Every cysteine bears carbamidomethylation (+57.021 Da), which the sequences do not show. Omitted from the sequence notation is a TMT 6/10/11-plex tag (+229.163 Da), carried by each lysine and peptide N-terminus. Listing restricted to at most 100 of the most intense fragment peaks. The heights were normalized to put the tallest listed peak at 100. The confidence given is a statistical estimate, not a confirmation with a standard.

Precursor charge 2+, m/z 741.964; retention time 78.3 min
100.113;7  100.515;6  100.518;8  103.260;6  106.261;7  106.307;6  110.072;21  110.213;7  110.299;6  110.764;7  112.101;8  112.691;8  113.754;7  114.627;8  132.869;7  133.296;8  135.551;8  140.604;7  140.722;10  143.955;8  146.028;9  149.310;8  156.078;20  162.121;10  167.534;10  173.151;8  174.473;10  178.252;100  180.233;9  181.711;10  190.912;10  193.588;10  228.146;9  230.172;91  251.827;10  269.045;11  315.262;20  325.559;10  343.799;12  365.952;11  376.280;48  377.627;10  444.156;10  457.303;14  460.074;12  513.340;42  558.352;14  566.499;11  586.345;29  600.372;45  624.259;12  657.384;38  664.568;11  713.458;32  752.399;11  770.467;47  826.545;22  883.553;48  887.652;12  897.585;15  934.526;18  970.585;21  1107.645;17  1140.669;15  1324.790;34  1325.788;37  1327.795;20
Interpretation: INEALLSHK (almost certain)
Modifications: only the fixed ones
Calculated mass: 1481.8972 Da
Bonds covered: 8 of 8
Taxon: Desulfitobacterium hafniense
Matched peaks: 230.172 tag ion; 883.553 b6; 376.280 y1; 770.467 b5; 600.372 y3; 513.340 y2; 657.384 b4; 713.458 y4; 586.345 b3; 826.545 y5; 110.072 imm H; 970.585 b7; 315.262 a1; 1107.645 b8; 897.585 y6; 1140.669 y8; 558.352 a3; 457.303 b2

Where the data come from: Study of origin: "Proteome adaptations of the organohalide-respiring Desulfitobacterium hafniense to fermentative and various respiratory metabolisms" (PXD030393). The sample was taken from Desulfitobacterium hafniense DCB-2. Digestion protease: trypsin. How were the spectra acquired? On Orbitrap Fusion Lumos, using HCD.